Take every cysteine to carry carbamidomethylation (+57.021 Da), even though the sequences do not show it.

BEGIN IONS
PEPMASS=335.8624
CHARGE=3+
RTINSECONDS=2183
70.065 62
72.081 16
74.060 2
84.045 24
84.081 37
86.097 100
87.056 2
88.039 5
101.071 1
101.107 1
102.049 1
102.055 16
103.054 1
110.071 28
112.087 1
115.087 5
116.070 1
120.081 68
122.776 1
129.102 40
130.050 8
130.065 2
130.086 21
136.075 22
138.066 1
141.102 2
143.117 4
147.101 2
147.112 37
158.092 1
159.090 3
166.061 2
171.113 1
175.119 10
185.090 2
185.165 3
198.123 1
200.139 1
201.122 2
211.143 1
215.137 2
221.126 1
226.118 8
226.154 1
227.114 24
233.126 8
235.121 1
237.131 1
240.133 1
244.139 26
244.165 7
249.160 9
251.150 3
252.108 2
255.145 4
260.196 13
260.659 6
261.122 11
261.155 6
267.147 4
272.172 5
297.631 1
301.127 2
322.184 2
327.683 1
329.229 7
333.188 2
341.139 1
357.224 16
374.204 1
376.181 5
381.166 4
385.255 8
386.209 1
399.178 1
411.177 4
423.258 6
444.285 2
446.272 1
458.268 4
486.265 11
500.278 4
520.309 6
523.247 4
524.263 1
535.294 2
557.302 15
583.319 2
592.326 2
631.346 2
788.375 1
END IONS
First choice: SRLEPYIK
Match confidence: secure, 99%
Competing matches: nothing close
Chemical formula: C46H76N12O13
Monoisotopic mass: 1004.5655 Da
Precursor error: -0.1 ppm
Explained intensity: 63%
Bonds covered: 6 of 7
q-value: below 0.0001
Order not shown by the fragments: S1-R2
Ion assignments:
| m/z | ion |
|---|---|
| 86.10 | immonium L/I |
| 70.07 | immonium P |
| 129.10 | y1-H2O |
| 84.08 | immonium K-NH3 |
| 147.11 | y1 |
| 244.14 | b2 |
| 227.11 | b2-NH3 |
| 84.05 | immonium E-H2O |
| 136.08 | immonium Y |
| 130.09 | y1-NH3 |
| 102.06 | immonium E |
| 357.22 | b3 |
| 260.20 | y2 |
| 261.12 | int(PY) |
| 486.27 | b4 |
| 233.13 | int(PY-CO) |
| 329.23 | a3 |
| 260.66 | y4^2+ |
| 520.31 | y4 |
| 423.26 | y3 |
| 458.27 | a4 |
| 583.32 | b5 |
| 631.35 | y5-H2O |
| 74.06 | y1^2+ |
| 374.20 | int(PYI) |
| 112.09 | immonium R-NH3 |
| 101.11 | immonium K |
| 235.12 | b4-NH3^2+ |

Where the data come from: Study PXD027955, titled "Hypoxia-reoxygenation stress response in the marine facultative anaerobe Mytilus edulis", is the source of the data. The sample was obtained from Mytilus edulis. Conditions of this sample: material: digestive gland mitochondria; extract: phosphoprotein enrichment; treatment: normoxic control. Digestion was done with trypsin. Instrument = Q Exactive.